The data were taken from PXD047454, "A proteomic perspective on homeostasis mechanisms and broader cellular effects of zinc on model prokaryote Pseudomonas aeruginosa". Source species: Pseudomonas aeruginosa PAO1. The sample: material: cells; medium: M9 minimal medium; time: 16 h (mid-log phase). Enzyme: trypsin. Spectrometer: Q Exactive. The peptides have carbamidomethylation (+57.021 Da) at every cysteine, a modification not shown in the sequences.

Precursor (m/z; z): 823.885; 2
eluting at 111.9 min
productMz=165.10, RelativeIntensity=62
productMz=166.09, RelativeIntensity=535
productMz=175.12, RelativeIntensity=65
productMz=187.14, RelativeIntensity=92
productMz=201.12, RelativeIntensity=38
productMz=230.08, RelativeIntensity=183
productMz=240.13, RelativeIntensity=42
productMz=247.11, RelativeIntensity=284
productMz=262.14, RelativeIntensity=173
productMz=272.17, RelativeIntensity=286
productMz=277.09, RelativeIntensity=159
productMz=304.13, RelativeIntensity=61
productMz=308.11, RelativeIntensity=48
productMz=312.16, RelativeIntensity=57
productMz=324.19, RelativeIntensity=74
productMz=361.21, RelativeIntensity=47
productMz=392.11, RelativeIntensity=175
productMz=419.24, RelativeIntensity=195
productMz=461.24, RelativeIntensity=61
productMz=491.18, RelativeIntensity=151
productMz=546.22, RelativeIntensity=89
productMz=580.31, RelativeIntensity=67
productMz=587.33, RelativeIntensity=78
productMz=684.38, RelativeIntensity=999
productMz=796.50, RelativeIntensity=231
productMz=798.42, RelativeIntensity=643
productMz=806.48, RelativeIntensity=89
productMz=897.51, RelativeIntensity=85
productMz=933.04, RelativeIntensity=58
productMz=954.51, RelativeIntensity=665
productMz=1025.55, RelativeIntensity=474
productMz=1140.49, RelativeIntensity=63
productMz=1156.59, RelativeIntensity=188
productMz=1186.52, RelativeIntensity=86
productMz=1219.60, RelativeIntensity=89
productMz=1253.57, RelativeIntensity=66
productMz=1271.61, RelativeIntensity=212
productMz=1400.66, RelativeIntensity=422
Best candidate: VM[+15.9949]EDMAGVNPPAFPR
Estimated confidence: very high, 99%
Chemical formula: C71H111N19O22S2
Calculated mass: 1645.7592 Da
Intensity explained: 68%
Bonds covered: 11 of 14
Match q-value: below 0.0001
Order not shown by the fragments: V1-M2, G7-V8, P11-A12
Peak annotations: y1 (175.12), b2 (247.11), y2 (272.17), internal M[+15.9949]E (277.09), b3-CH4SO (312.16), internal M[+15.9949]ED (392.11), y3 (419.24), b4 (491.18), y5 (587.33), y6 (684.38), y7 (798.42), y9 (954.51), y10 (1025.55), y11 (1156.59), y12 (1271.61), y13 (1400.66)